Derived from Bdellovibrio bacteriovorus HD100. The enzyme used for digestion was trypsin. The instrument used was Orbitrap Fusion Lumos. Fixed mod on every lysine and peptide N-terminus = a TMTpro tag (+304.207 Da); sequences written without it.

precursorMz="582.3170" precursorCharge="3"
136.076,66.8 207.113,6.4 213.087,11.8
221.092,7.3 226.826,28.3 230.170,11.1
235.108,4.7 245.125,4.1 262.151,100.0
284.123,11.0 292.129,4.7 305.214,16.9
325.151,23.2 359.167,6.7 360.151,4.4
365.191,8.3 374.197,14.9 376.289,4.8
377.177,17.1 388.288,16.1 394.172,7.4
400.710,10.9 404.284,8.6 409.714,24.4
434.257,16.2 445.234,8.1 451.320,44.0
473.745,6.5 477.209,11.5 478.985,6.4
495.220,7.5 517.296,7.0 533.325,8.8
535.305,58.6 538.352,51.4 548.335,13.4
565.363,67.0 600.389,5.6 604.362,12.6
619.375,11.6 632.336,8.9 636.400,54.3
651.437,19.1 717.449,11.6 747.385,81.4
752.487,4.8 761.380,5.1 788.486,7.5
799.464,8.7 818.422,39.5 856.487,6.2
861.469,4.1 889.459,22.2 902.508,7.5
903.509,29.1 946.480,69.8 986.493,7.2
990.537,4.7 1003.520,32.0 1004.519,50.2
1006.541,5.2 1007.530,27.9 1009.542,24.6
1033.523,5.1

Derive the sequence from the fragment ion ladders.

A neutral mass of 1743.929 Da follows from the precursor at m/z 582.3170 with charge 3+.

y series | from C-terminus | start H2O + H+ (19.018):
y1 451.320: +432.302 = K(+304.21)
y2 565.363: +114.043 = N
y3 636.400: +71.037 = A
y4 799.464: +163.064 = Y
y5 856.487: +57.023 = G
Beyond the last y ion, up to the whole peptide (MH+): 888.45 = residues left unassigned

The b series is read from the N-terminus and starts from a proton (1.007):
b1 434.257: +433.250 = E with the terminal +304.21
b2 535.305: +101.048 = T
b4 747.385: +212.080 = possibly D + P
b5 818.422: +71.037 = A
b6 889.459: +71.037 = A
b7 946.480: +57.021 = G

These steps get as far as ET{212.080}AAGYANK, leaving the gaps open.

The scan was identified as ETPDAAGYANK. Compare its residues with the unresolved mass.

PD weighs 212.080, for the gap of 212.080.
Its calculated mass is 1743.929 Da, and the precursor gives 1743.929.

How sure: 0.99
Fragment ions: 136.076 [Y immonium] | 207.113 [internal-YA-28] | 213.087 [internal-PD] | 221.092 [internal-GY] | 235.108 [internal-YA] | 284.123 [internal-PDA] | 292.129 [internal-AGY] | 305.214 [cleaved tag] | 434.257 [b1] | 451.320 [y1] | 517.296 [b2-18] | 535.305 [b2] | 548.335 [y2-17] | 565.363 [y2] | 604.362 [a3] | 619.375 [y3-17] | 636.400 [y3] | 747.385 [b4] | 799.464 [y4] | 818.422 [b5] | 856.487 [y5] | 861.469 [a6] | 889.459 [b6] | 946.480 [b7]